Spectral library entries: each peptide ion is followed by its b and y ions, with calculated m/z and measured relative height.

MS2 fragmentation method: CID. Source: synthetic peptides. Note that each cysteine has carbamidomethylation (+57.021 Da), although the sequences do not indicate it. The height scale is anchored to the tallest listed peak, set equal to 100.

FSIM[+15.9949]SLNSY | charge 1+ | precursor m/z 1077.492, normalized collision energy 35
• 348.1918 → 14 = b3
• 383.1561 → 3 = y3
• 495.2272 → 42 = b4
• 496.2402 → 6 = y4
• 582.2592 → 12 = b5
• 583.2722 → 8 = y5
• 695.3433 → 52 = b6
• 730.3076 → 27 = y6
• 809.3862 → 62 = b7
• 843.3917 → 28 = y7
• 896.4182 → 100 = b8
• 930.4237 → 2 = y8

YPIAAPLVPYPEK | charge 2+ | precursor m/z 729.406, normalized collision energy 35
• 261.1234 → 4 = b2
• 276.1554 → 1 = y2
• 373.2082 → 8 = y3
• 374.2074 → 8 = b3
• 423.2420 → 1 = y7++
• 445.2445 → 9 = b4
• 471.7684 → 6 = y8++
• 507.2870 → 2 = y9++
• 516.2817 → 26 = b5
• 536.2715 → 1 = y4
• 599.3475 → 1 = y11++
• 613.3344 → 1 = b6
• 633.3243 → 27 = y5
• 647.8739 → 15 = y12++
• 732.3926 → 1 = y6
• 825.4869 → 15 = b8
• 845.4767 → 2 = y7
• 922.5397 → 1 = b9
• 942.5295 → 100 = y8
• 1013.5666 → 32 = y9
• 1084.6038 → 33 = y10
• 1085.6030 → 18 = b10
• 1182.6558 → 1 = b11
• 1197.6877 → 13 = y11
• 1294.7406 → 1 = y12
• 1311.6984 → 2 = b12

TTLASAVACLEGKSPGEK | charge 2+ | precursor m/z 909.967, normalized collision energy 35
• 276.1554 → 1 = y2
• 316.1867 → 2 = b3
• 333.1768 → 5 = y3
• 387.2238 → 5 = b4
• 430.2296 → 49 = y4
• 474.2558 → 3 = b5
• 517.2617 → 47 = y5
• 545.2930 → 4 = b6
• 588.2899 → 6 = y11++
• 637.8241 → 2 = y12++
• 644.3614 → 9 = b7
• 645.3566 → 10 = y6
• 651.8397 → 1 = b13++
• 673.3427 → 5 = y13++
• 695.3558 → 1 = b14++
• 702.3781 → 48 = y7
• 715.3985 → 7 = b8
• 716.8586 → 6 = y14++
• 743.8821 → 1 = b15++
• 752.3772 → 22 = y15++
• 772.3929 → 1 = b16++
• 808.9193 → 25 = y16++
• 831.4207 → 26 = y8
• 836.9142 → 5 = b17++
• 859.4431 → 6 = y17++
• 875.4291 → 7 = b9
• 944.5048 → 22 = y9
• 988.5132 → 6 = b10
• 1104.5354 → 59 = y10
• 1117.5558 → 8 = b11
• 1174.5773 → 5 = b12
• 1175.5725 → 100 = y11
• 1274.6409 → 54 = y12
• 1302.6722 → 17 = b13
• 1345.6780 → 24 = y13
• 1389.7042 → 47 = b14
• 1432.7101 → 27 = y14
• 1486.7570 → 2 = b15
• 1503.7472 → 7 = y15
• 1543.7784 → 1 = b16
• 1616.8312 → 1 = y16
• 1672.8210 → 11 = b17

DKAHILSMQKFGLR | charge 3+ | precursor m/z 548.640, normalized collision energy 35
• 158.0868 → 1 = b3++
• 173.1159 → 1 = y3++
• 175.1190 → 20 = y1
• 244.1292 → 9 = b2
• 283.1583 → 3 = b5++
• 288.2030 → 43 = y2
• 310.6976 → 6 = y5++
• 315.1663 → 5 = b3
• 345.2245 → 10 = y3
• 383.2163 → 6 = b7++
• 440.2471 → 17 = y7++
• 448.7366 → 22 = b8++
• 452.2252 → 14 = b4
• 483.7631 → 23 = y8++
• 492.2929 → 76 = y4
• 512.7659 → 39 = b9++
• 540.3051 → 100 = y9++
• 565.3093 → 14 = b5
• 596.8472 → 19 = y10++
• 620.3879 → 71 = y5
• 650.3475 → 31 = b11++
• 665.3766 → 45 = y11++
• 678.3933 → 57 = b6
• 678.8583 → 57 = b12++
• 700.8952 → 47 = y12++
• 735.4003 → 27 = b13++
• 748.4464 → 11 = y6
• 764.9427 → 6 = y13++
• 765.4254 → 8 = b7
• 879.4869 → 3 = y7
• 896.4658 → 6 = b8
• 966.5189 → 7 = y8
• 1024.5244 → 4 = b9
• 1079.6030 → 3 = y9
• 1152.6194 → 1 = b10
• 1192.6871 → 1 = y10

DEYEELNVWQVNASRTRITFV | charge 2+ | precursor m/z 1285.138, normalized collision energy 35
• 366.2024 → 1 = y3
• 408.1401 → 4 = b3
• 479.2864 → 1 = y4
• 537.1827 → 7 = b4
• 632.3621 → 5 = y11++
• 635.3875 → 9 = y5
• 666.2253 → 10 = b5
• 696.3913 → 5 = y12++
• 736.4352 → 22 = y6
• 779.3094 → 10 = b6
• 838.9652 → 9 = y14++
• 892.5363 → 8 = y7
• 893.3523 → 12 = b7
• 895.9866 → 12 = y15++
• 917.4238 → 3 = b15++
• 967.9476 → 14 = b16++
• 979.5684 → 10 = y8
• 992.4207 → 27 = b8
• 1017.0500 → 26 = y17++
• 1045.9982 → 5 = b17++
• 1050.6055 → 9 = y9
• 1081.5713 → 19 = y18++
• 1102.5402 → 6 = b18++
• 1163.1029 → 35 = y19++
• 1164.6484 → 49 = y10
• 1178.5000 → 84 = b9
• 1226.5983 → 3 = b20++
• 1227.6243 → 91 = y20++
• 1263.7168 → 100 = y11

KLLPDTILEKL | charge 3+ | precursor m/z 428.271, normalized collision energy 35
• 132.1019 → 4 = y1
• 178.1388 → 1 = b3++
• 195.1234 → 1 = y3++
• 242.1863 → 1 = b2
• 251.6654 → 23 = y4++
• 260.1969 → 2 = y2
• 284.1787 → 1 = b5++
• 308.2074 → 12 = y5++
• 334.7025 → 21 = b6++
• 355.2704 → 6 = b3
• 358.7313 → 6 = y6++
• 389.2395 → 17 = y3
• 391.2445 → 55 = b7++
• 447.7866 → 21 = b8++
• 452.3231 → 1 = b4
• 464.7711 → 1 = y8++
• 502.3235 → 100 = y4
• 512.3079 → 2 = b9++
• 521.3132 → 1 = y9++
• 567.3501 → 6 = b5
• 576.3553 → 29 = b10++
• 577.8552 → 4 = y10++
• 615.4076 → 5 = y5
• 668.3978 → 26 = b6
• 716.4553 → 1 = y6
• 781.4818 → 9 = b7
• 894.5659 → 1 = b8
• 928.5350 → 1 = y8
• 1023.6085 → 1 = b9

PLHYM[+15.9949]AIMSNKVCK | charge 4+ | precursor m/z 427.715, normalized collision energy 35
• 136.0755 → 11 = Imm-Y
• 147.1128 → 7 = y1
• 154.0754 → 1 = y2++
• 174.6051 → 1 = b3++
• 178.7738 → 1 = y4+++
• 203.6096 → 2 = y3++
• 211.1441 → 2 = b2
• 256.1368 → 7 = b4++
• 267.6570 → 4 = y4++
• 289.4789 → 4 = y7+++
• 307.1435 → 12 = y2
• 324.6785 → 5 = y5++
• 327.1736 → 3 = y8+++
• 329.6545 → 23 = b5++
• 348.2030 → 23 = b3
• 350.8527 → 11 = y9+++
• 365.1731 → 21 = b6++
• 368.1945 → 14 = y6++
• 406.2119 → 51 = y3
• 421.7151 → 100 = b7++
• 433.7148 → 16 = y7++
• 454.2189 → 23 = y11+++
• 487.2354 → 6 = b8++
• 490.2568 → 17 = y8++
• 499.9052 → 12 = y12+++
• 511.2664 → 14 = b4
• 521.2490 → 13 = b13+++
• 525.7754 → 55 = y9++
• 530.7513 → 2 = b9++
• 534.3068 → 15 = y4
• 537.5999 → 33 = y13+++
• 599.2931 → 17 = y10++
• 648.3497 → 5 = y5
• 658.3018 → 4 = b5
• 680.8247 → 4 = y11++
• 701.3545 → 2 = b12++
• 729.3389 → 15 = b6
• 735.3818 → 8 = y6
• 749.3542 → 1 = y12++
• 781.3698 → 1 = b13++
• 842.4229 → 10 = b7
• 866.4222 → 4 = y7
• 973.4634 → 1 = b8
• 979.5063 → 1 = y8
• 1050.5435 → 1 = y9
• 1060.4955 → 1 = b9
• 1174.5383 → 1 = b10

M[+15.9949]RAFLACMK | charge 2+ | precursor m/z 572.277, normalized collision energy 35
• 255.1142 → 1 = y4++
• 278.1533 → 35 = y2
• 304.1438 → 9 = b2
• 318.1703 → 3 = b5++
• 353.6889 → 10 = b6++
• 375.1809 → 18 = b3
• 385.1904 → 2 = y6++
• 420.7090 → 11 = y7++
• 433.7042 → 25 = b7++
• 438.1839 → 53 = y3
• 498.7595 → 26 = y8++
• 499.2245 → 26 = b8++
• 509.2210 → 43 = y4
• 522.2493 → 25 = b4
• 622.3051 → 17 = y5
• 635.3334 → 38 = b5
• 706.3705 → 68 = b6
• 769.3735 → 17 = y6
• 840.4106 → 31 = y7
• 866.4011 → 92 = b7
• 996.5118 → 9 = y8
• 997.4417 → 100 = b8

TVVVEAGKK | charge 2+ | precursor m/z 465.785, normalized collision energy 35
• 147.1128 → 4 = y1
• 201.1234 → 36 = b2
• 202.1368 → 3 = y4++
• 275.2078 → 4 = y2
• 300.1918 → 1 = b3
• 316.1923 → 1 = y6++
• 332.2292 → 1 = y3
• 365.7265 → 44 = y7++
• 399.2602 → 1 = b4
• 403.2664 → 1 = y4
• 415.2607 → 1 = y8++
• 528.3028 → 1 = b5
• 532.3090 → 1 = y5
• 599.3399 → 1 = b6
• 631.3774 → 1 = y6
• 656.3614 → 6 = b7
• 730.4457 → 100 = y7
• 784.4564 → 9 = b8
• 829.5142 → 1 = y8

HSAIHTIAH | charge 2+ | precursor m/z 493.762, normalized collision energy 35
• 156.0768 → 35 = y1
• 205.1133 → 1 = b4++
• 221.1264 → 1 = y4++
• 225.0982 → 1 = b2
• 227.1139 → 9 = y2
• 296.1353 → 1 = b3
• 324.1666 → 5 = b6++
• 340.1979 → 1 = y3
• 409.2194 → 1 = b4
• 416.2272 → 2 = b8++
• 425.2325 → 1 = y8++
• 441.2456 → 1 = y4
• 578.3045 → 1 = y5
• 647.3260 → 4 = b6
• 691.3886 → 2 = y6
• 760.4100 → 16 = b7
• 762.4257 → 1 = y7
• 831.4471 → 100 = b8
• 849.4577 → 3 = y8

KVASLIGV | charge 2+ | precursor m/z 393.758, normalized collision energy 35
• 118.0863 → 3 = y1
• 175.1077 → 49 = y2
• 228.1707 → 4 = b2
• 250.1656 → 1 = b5++
• 288.1918 → 17 = y3
• 299.2078 → 12 = b3
• 306.7076 → 1 = b6++
• 335.2183 → 7 = b7++
• 386.2398 → 3 = b4
• 401.2758 → 2 = y4
• 488.3079 → 12 = y5
• 499.3239 → 20 = b5
• 559.3450 → 6 = y6
• 612.4079 → 100 = b6
• 658.4134 → 1 = y7
• 669.4294 → 25 = b7

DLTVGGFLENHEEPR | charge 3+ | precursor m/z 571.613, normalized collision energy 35
• 175.1190 → 1 = y1
• 201.1108 → 11 = y3++
• 229.1183 → 8 = b2
• 272.1717 → 8 = y2
• 330.1660 → 7 = b3
• 334.1616 → 1 = y5++
• 391.1830 → 2 = y6++
• 401.2143 → 1 = y3
• 429.2344 → 4 = b4
• 455.7043 → 2 = y7++
• 486.2558 → 4 = b5
• 512.2463 → 2 = y8++
• 530.2569 → 2 = y4
• 543.2773 → 3 = b6
• 585.7805 → 3 = y9++
• 614.2913 → 18 = y10++
• 642.8020 → 60 = y11++
• 656.8120 → 1 = b12++
• 667.3158 → 1 = y5
• 690.3457 → 1 = b7
• 692.3362 → 51 = y12++
• 721.3333 → 3 = b13++
• 742.8600 → 100 = y13++
• 769.8597 → 2 = b14++
• 781.3588 → 1 = y6
• 799.4021 → 1 = y14++
• 803.4298 → 1 = b8
• 910.4013 → 1 = y7
• 932.4724 → 1 = b9
• 1023.4854 → 1 = y8
• 1046.5153 → 1 = b10
• 1183.5742 → 1 = b11
• 1284.5967 → 1 = y11

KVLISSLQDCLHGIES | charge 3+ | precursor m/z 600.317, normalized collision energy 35
• 171.1310 → 1 = b3++
• 228.1707 → 1 = b2
• 235.0925 → 3 = y2
• 271.1891 → 1 = b5++
• 328.1741 → 1 = y6++
• 341.2547 → 1 = b3
• 348.1765 → 1 = y3
• 371.2471 → 1 = b7++
• 405.1980 → 1 = y4
• 408.1895 → 1 = y7++
• 435.2764 → 3 = b8++
• 454.3388 → 4 = b4
• 465.7029 → 1 = y8++
• 492.7899 → 1 = b9++
• 529.7322 → 3 = y9++
• 541.3708 → 1 = b5
• 542.2569 → 2 = y5
• 572.8052 → 9 = b10++
• 586.2742 → 5 = y10++
• 628.4028 → 2 = b6
• 629.3472 → 3 = b11++
• 629.7902 → 3 = y11++
• 655.3409 → 1 = y6
• 673.3063 → 2 = y12++
• 697.8766 → 2 = b12++
• 726.3874 → 3 = b13++
• 729.8483 → 2 = y13++
• 741.4869 → 4 = b7
• 782.9294 → 78 = b14++
• 815.3716 → 1 = y7
• 835.9246 → 2 = y15++
• 847.4507 → 100 = b15++
• 869.5455 → 1 = b8
• 930.3986 → 2 = y8
• 984.5724 → 1 = b9
• 1058.4572 → 1 = y9
• 1144.6030 → 1 = b10
• 1171.5413 → 1 = y10
• 1257.6871 → 1 = b11
• 1258.5732 → 1 = y11
• 1571.7734 → 1 = y14